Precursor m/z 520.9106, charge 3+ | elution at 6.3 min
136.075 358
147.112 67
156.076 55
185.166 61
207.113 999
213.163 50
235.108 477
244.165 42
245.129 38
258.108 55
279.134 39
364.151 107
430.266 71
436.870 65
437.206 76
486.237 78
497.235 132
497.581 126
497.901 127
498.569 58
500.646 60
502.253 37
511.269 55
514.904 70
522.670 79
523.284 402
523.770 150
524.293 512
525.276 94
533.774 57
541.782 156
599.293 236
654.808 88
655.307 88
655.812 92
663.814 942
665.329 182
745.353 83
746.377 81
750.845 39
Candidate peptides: {"AYEDGNMGHRPSVK": "highly likely, 90%"}
PTMs: none
Share of listed intensity explained: 60%
Cleavages seen: 6 of 13
Neutral mass: 1559.710 Da
Ion assignments: 136.075 Imm-Y | 147.112 y_1 | 207.113 a_2 | 235.108 b_2 | 364.151 b_3 | 430.266 y_4 | 497.235 y_13(3+) | 514.904 p-H2O(3+) | 541.782 y_10(2+) | 599.293 y_11(2+) | 654.808 y_12-H2O(2+) | 655.307 y_12-NH3(2+) | 655.812 y_12-NH3(2+) 13C | 663.814 y_12(2+) | 745.353 y_13(2+)

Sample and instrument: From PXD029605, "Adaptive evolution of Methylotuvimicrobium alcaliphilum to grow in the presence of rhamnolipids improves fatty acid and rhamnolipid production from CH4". Organism of origin: Methylotuvimicrobium alcaliphilum 20Z. The study asks how a Methylotuvimicrobium alcaliphilum strain adapted by laboratory evolution to tolerate rhamnolipids differs from its parent when grown on methane without rhamnolipids. The wild-type and adapted (DASS) strains were grown in triplicate in Pi medium under methane–air, and cells were harvested at 24 and 48 h for whole-proteome analysis. Proteomic results were combined with metabolite and fatty acid measurements. Sample details: material: cells; medium: Pi medium with methane. The peptides result from digestion with trypsin. Spectrometer: 6550 iFunnel Q-TOF LC/MS.